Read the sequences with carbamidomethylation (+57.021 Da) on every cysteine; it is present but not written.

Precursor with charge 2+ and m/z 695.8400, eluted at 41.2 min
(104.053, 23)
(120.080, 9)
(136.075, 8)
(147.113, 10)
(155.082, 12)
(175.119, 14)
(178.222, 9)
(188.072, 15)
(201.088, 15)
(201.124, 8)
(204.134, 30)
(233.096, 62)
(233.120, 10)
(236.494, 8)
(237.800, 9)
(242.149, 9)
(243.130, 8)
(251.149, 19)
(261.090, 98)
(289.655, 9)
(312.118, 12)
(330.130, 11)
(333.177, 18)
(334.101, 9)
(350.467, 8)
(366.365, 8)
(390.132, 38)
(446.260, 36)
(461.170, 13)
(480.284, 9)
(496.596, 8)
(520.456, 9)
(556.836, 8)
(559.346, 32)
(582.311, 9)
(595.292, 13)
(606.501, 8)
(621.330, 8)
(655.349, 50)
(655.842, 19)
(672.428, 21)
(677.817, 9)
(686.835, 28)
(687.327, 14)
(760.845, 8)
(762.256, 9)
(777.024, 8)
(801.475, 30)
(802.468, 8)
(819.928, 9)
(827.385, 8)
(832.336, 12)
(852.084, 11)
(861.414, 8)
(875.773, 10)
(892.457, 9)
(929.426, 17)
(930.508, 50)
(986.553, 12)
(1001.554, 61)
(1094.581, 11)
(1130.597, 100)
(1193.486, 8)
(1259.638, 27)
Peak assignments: 147.113 = y1+ +K, 204.134 = y2+ +G, 333.177 = y3+ +E, 446.260 = y4+ +L, 559.346 = y5+ +L, 672.428 = y6+ +L, 801.475 = y7+ +E, 930.508 = y8+ +E, 1001.554 = y9+ +A, 1130.597 = y10+ +E, 1259.638 = y11+ +E, 261.090 = b2+ +ME, 390.132 = b3+ +E, 461.170 = b4+ +A, 832.336 = b7+ +EEL, 233.096 = a2+, 686.835 = precursor-H2O++, 687.327 = precursor-NH3++, 201.088 = int(EA), 312.118 = int(EEA-H2O), 330.130 = int(EEA), 104.053 = M immonium
Interpretation: MEEAEELLLEGK
Probability: 0.99
Elemental formula: C59H99N13O23S
Error: -3.1 ppm
Backbone bonds with an ion: 11 of 11
Observed mass: 1389.665 Da
Stretches of unproven order: none

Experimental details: The sample: run type: standard. Which fragmentation method? HCD. These are synthetic peptides, not a digest.